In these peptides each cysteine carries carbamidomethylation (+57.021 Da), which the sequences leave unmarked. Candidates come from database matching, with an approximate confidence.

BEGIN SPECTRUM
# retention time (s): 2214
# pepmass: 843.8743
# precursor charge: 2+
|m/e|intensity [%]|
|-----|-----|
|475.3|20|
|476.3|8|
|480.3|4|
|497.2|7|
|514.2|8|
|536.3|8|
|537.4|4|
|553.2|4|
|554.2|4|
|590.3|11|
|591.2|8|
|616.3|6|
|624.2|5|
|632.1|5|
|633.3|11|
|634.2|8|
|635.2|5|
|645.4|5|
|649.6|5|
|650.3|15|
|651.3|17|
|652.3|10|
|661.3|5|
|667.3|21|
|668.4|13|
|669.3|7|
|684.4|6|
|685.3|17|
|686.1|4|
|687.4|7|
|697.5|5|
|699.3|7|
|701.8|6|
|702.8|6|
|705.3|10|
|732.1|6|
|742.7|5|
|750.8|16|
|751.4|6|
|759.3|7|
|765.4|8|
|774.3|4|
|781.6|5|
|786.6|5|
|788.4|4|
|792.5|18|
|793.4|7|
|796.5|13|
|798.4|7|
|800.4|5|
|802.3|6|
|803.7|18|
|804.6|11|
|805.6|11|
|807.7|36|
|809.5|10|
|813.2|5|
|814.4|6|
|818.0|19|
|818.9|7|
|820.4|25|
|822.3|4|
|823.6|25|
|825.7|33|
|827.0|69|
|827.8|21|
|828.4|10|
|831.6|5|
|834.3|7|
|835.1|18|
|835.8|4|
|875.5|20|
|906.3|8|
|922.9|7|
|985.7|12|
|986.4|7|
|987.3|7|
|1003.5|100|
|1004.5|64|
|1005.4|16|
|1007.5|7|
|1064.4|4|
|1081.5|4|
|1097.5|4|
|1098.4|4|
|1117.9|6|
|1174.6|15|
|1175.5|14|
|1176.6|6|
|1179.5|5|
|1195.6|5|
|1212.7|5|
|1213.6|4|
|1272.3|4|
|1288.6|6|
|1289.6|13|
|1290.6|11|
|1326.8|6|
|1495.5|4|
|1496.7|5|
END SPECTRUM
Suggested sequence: LGNNNGNPNSDDNSVR (prob. 99%)
Elemental formula: C64H103N25O29
Calculated mass: 1685.7354 Da
Explained intensity: 32%
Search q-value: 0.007
Measured neutral mass: 1685.734 Da
Specificity: one end was not made by the enzyme
Residues whose order the peaks leave open: L1-N4, G6-N7, N13-R16
Peak identities:
1003.5,y9
1004.5,y9 iso1
667.3,b7-NH3
475.3,y4
792.5,y7
835.1,p-H2O²⁺
1174.6,y11
1175.5,y11 iso1
590.3,y5
705.3,y6
906.3,y8
476.3,y4 iso1
793.4,y7 iso1
687.4,y6-H2O
1288.6,y12
684.4,b7
1195.6,b12-NH3
1212.7,b12
781.6,b8
1213.6,b12 iso1
553.2,b6-NH3
1097.5,b11
774.3,y7-H2O

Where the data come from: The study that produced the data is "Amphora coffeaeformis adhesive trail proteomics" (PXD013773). The origin of the sample is Amphora coffeiformis. Experimental condition: material: adhesive trail material. Enzymatic digestion was performed using trypsin. The fragments were produced by CID. Fragment tolerance: 0.5 m/z.